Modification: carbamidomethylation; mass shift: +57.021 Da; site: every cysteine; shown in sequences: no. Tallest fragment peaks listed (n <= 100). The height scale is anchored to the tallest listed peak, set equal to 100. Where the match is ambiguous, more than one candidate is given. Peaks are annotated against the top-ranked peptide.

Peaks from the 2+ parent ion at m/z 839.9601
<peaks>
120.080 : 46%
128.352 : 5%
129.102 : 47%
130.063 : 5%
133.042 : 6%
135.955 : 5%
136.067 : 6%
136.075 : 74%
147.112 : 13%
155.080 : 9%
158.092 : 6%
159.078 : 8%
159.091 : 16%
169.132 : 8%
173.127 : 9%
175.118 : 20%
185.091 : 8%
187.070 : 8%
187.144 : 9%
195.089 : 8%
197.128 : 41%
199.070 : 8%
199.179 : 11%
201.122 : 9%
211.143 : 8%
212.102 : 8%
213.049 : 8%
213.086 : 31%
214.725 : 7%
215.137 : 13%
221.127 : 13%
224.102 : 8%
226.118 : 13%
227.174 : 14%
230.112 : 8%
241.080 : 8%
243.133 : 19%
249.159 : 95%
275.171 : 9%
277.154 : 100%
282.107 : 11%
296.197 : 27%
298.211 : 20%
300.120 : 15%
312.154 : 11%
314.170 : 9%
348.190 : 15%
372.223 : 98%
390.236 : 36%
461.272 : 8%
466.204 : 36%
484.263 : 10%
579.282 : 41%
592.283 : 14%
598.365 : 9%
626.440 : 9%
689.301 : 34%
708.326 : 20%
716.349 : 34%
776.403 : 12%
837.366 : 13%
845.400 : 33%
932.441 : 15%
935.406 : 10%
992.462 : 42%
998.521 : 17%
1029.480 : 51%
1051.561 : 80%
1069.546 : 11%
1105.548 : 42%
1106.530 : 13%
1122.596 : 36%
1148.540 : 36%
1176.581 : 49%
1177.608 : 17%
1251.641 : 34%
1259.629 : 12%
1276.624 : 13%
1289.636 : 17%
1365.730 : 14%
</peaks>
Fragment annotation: imm F (120.080), y1-H2O (129.102), imm Y (136.075), y1 (147.112), a2 (249.159), y2 (275.171), b2 (277.154), internal-LLA (298.211), y3 (372.223), b3 (390.236), y6 (716.349), y7 (845.400), y8 (992.462), y9 (1105.548), y10 (1176.581)
Putative peptide: YILLALFESQEPQK
Probability correct: 99%
Monoisotopic mass: 1677.8978 Da
Matched intensity: 42%
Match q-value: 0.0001
Order taken from the database: Y1-I2, S9-E11

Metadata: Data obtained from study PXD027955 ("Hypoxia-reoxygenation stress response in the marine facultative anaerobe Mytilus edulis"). Source species: Mytilus edulis. The sample: material: digestive gland mitochondria; extract: phosphoprotein enrichment; treatment: hypoxia-reoxygenation (10 min anoxia, 15 min reoxygenation). The protease here was trypsin. MS/MS acquired on Q Exactive.